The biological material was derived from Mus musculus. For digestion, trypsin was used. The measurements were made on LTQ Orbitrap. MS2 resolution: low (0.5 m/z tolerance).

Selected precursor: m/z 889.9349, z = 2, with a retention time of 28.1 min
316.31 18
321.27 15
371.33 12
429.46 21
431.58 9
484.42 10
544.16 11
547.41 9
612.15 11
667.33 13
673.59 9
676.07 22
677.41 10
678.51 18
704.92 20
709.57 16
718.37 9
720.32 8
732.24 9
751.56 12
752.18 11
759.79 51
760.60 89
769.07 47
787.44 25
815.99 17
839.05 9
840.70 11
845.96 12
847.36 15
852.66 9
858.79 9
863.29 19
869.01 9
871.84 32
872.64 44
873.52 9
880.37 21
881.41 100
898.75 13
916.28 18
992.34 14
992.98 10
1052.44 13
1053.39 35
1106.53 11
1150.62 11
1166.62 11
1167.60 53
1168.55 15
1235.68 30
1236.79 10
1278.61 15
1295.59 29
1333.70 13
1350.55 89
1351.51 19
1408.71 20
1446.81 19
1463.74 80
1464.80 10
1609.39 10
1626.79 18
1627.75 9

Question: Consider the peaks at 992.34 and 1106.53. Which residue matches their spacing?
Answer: Between the peaks lies a gap of 114.19, matching asparagine (N), for which the residue mass is 114.04.

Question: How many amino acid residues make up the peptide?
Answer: 14 residues.

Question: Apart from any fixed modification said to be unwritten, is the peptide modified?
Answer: Yes. Present: a heavy SILAC label on K14.

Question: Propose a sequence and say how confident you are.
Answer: IEQLQNHENEDIYK[+6.0201] (confidence 0.99)

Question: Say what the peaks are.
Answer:
316.31 → y2
429.46 → y3
544.16 → y4
673.59 → y5
787.44 → y6
916.28 → y7
1053.39 → y8
1167.60 → y9
1295.59 → y10
1408.71 → y11
704.92 → y11 2+
769.07 → y12 2+
371.33 → b3
484.42 → b4
612.15 → b5
863.29 → b7
992.34 → b8
1106.53 → b9
1235.68 → b10
1350.55 → b11
676.07 → b11 2+
1463.74 → b12
1626.79 → b13
1150.62 → y9-NH3
1278.61 → y10-NH3
709.57 → b6-NH3
1333.70 → b11-NH3
1446.81 → b12-NH3
1168.55 → y9 iso1
1236.79 → b10 iso1
1351.51 → b11 iso1
1464.80 → b12 iso1
1627.75 → b13 iso1

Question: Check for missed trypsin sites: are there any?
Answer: No missed cleavages.